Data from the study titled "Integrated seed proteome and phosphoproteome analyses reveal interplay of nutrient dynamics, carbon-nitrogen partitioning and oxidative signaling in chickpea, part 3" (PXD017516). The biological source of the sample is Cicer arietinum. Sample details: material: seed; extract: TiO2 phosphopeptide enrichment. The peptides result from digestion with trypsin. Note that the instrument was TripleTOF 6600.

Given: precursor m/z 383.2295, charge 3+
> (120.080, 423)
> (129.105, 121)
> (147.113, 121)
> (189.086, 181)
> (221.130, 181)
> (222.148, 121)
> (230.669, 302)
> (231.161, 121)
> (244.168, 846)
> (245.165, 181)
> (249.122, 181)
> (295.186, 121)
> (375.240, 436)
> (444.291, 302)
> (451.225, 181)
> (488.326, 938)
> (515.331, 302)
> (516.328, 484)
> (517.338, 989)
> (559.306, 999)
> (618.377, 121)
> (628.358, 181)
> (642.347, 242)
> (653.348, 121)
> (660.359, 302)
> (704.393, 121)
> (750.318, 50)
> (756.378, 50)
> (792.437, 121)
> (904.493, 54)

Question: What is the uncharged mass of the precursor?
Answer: 1146.667 Da, where the mass equals 3 times (m/z − 1.00728).

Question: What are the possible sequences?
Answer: KVFITDSLPK (confidence 99%)

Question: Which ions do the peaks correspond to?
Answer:
* 147.113 = y1
* 244.168 = y2
* 559.306 = y5
* 660.359 = y6
* 375.240 = b3
* 488.326 = b4
* 295.186 = b5 2+
* 704.393 = b6
* 642.347 = y6-H2O
* 120.080 = immonium F

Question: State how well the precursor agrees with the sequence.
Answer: The m/z calculates to 383.2289, so the error is +1.6 ppm.

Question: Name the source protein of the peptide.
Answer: Oxalate--CoA ligase-like (LOC101505092, A0A1S2Z2D3), residues 496 to 505; it is shared, with other genes numbering 1.

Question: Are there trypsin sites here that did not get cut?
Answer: No cut occurred after K1, so the count is 1.

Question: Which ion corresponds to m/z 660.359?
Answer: m/z 660.359 represents y6, namely the last 6 residues (TDSLPK), charge 1+.